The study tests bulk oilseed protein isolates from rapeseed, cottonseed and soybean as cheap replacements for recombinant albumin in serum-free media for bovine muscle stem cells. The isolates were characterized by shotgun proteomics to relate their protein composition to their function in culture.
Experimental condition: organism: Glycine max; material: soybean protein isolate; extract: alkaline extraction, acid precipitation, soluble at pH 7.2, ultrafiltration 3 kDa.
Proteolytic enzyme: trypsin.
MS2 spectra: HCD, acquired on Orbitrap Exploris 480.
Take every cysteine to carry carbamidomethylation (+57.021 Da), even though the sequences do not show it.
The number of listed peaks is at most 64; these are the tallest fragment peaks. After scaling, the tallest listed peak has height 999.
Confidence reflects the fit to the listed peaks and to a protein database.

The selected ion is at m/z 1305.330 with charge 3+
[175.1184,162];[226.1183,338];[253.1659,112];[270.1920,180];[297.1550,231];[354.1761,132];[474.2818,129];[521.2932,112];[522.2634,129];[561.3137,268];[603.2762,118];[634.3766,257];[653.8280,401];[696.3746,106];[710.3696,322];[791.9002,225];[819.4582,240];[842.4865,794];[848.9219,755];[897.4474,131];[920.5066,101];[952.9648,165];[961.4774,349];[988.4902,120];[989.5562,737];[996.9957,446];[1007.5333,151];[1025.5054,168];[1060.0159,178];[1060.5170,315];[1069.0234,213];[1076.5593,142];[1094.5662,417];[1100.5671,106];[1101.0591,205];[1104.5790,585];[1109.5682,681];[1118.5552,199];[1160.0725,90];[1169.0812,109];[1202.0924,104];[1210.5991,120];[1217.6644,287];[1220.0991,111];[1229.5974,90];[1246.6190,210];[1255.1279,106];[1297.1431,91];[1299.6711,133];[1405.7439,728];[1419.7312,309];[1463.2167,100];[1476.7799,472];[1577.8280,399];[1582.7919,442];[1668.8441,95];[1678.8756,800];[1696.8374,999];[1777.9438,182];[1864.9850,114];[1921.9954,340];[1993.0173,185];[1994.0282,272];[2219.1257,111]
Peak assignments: 175.1184 = y1; 226.1183 = int PQ; 253.1659 = b2-17; 270.1920 = b2; 297.1550 = int PQA; 354.1761 = int PQAG; 474.2818 = y3; 521.2932 = b4; 561.3137 = y4; 603.2762 = int PDIYN; 634.3766 = b5; 653.8280 = b12^2; 710.3696 = b13^2; 791.9002 = b14^2; 819.4582 = b7; 842.4865 = y7; 848.9219 = b15^2; 897.4474 = b16^2; 920.5066 = b8; 952.9648 = b17-17^2; 961.4774 = b17^2; 988.4902 = b18-17^2; 989.5562 = y8; 996.9957 = b18^2; 1007.5333 = b9; 1025.5054 = b19^2; 1060.0159 = b20-18^2; 1060.5170 = b20-17^2; 1069.0234 = b20^2; 1076.5593 = b10-18; 1094.5662 = b10; 1100.5671 = y21-18^2; 1101.0591 = y21-17^2; 1104.5790 = y9; 1109.5682 = y21^2; 1118.5552 = b21^2; 1160.0725 = b22-18^2; 1169.0812 = b22^2; 1210.5991 = b23-18^2; 1217.6644 = y10; 1246.6190 = b24-17^2; 1255.1279 = b24^2; 1297.1431 = b25-17^2; 1405.7439 = y12; 1419.7312 = b13; 1463.2167 = b28^2; 1476.7799 = y13; 1577.8280 = y14; 1582.7919 = b14; 1668.8441 = a15; 1678.8756 = y15; 1696.8374 = b15; 1777.9438 = y16; 1864.9850 = y17; 1921.9954 = y18
Likeliest peptide: LRHNIGQTSSPDIYNPQAGSVTTATSLDFPALSWLR
Assignment confidence: 0.99
Lower-ranked matches: none close
Chemical formula: C173H269N49O55; Calculated monoisotopic mass: 3912.9759 Da; Bonds covered: 27 of 35; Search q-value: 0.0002; Protein match: Glycinin G1 (GY1, P04776); Location: 321-356; Taxon: Glycine max; Precursor neutral mass: 3912.968 Da